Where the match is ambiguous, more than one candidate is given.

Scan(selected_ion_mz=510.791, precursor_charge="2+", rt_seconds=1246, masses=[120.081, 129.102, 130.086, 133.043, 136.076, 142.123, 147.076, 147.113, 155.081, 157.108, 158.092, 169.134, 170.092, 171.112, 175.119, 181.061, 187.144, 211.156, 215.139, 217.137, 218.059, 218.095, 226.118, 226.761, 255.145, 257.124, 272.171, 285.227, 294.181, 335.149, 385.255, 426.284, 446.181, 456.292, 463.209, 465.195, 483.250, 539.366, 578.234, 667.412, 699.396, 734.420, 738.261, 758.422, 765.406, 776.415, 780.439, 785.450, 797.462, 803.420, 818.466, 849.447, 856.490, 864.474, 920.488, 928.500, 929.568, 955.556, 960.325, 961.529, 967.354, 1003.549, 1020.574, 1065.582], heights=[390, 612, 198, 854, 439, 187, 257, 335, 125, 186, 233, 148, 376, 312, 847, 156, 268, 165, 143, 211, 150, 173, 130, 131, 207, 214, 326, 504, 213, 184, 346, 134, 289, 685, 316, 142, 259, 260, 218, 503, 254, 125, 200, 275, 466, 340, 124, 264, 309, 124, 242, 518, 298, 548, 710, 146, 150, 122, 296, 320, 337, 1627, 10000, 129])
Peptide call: RVAVIC(cam)FR 0.90
PTMs: carbamidomethylation on C6; Chemical formula: C45H77N15O10S; Calculated monoisotopic mass: 1019.5699 Da; Matched intensity: 48%; Backbone bonds with an ion: 6 of 7; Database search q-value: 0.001; Protein match: BATXPLA5 (A0A1L8D602); Precursor neutral mass: 1019.567 Da; Specificity: one end was not made by the enzyme; Residues the ladder does not order: A3-V4
Peaks accounted for:
ion	m/z
y1	175.119
y6	765.406
y7	864.474
b4	426.284
b5	539.366
b6	699.396
y1-H2O	157.108
y1-NH3	158.092
y3-NH3	465.195
precursor	1020.574
imm. F	120.081
imm. C(cam)	133.043

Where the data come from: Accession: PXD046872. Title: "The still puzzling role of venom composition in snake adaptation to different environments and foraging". Sample conditions: material: venom (pooled per species); extract: in-solution tryptic digest (FASP); setting: wild-caught, Amazon rainforest. Enzyme: trypsin. Data acquired on Orbitrap Exploris 480.